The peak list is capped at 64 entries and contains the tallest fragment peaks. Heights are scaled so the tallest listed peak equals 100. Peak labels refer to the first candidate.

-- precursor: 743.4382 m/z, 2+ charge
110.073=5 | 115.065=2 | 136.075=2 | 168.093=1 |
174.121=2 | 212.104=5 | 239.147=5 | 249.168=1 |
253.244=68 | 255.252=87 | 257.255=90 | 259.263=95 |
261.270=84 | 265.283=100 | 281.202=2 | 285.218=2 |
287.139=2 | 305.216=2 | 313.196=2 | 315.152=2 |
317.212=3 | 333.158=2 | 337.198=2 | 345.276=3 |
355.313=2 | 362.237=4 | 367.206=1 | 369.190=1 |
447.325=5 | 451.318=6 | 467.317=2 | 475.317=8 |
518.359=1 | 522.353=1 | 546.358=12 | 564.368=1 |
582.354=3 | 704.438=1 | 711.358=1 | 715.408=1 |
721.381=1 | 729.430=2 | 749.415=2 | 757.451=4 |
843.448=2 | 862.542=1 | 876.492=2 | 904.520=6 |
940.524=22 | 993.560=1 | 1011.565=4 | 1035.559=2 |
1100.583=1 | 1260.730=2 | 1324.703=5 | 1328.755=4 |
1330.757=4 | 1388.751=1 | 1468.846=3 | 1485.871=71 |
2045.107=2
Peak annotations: 305.216 [whole tag] | 362.237 [b1] | 447.325 [a2] | 451.318 [y1] | 475.317 [b2] | 518.359 [a3] | 546.358 [b3] | 582.354 [y2] | 729.430 [y3] | 757.451 [b5] | 904.520 [b6] | 940.524 [y5] | 1011.565 [y6] | 1035.559 [b7] | 1485.871 [precursor]
Candidate peptides:
- [TMTpro]-GIAPNFMK[TMTpro] (confidence 90%)
Modified residues: a TMTpro tag on the N-terminus and a TMTpro tag on K8
Error: -3.5 ppm
Explained intensity: 20%
Bonds covered: 6 of 7

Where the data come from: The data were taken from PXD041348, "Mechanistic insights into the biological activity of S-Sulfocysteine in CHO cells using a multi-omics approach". The sample under study is from Cricetulus griseus. Cell pellets lysed in RIPA, reduced/alkylated, on-bead trypsin digestion (KingFisher), TMTpro 16plex labeling, mixed, high-pH reversed-phase fractionation; nanoLC on Aurora C18 column with timsTOF Pro in DDA-PASEF positive mode. Conditions of this sample: run type: fraction series; strain: CHO-K1 GS; material: cells; extract: tryptic peptides, high pH reversed-phase fraction; fraction: fraction 4. Proteolysis: trypsin. Spectrometer: timsTOF Pro.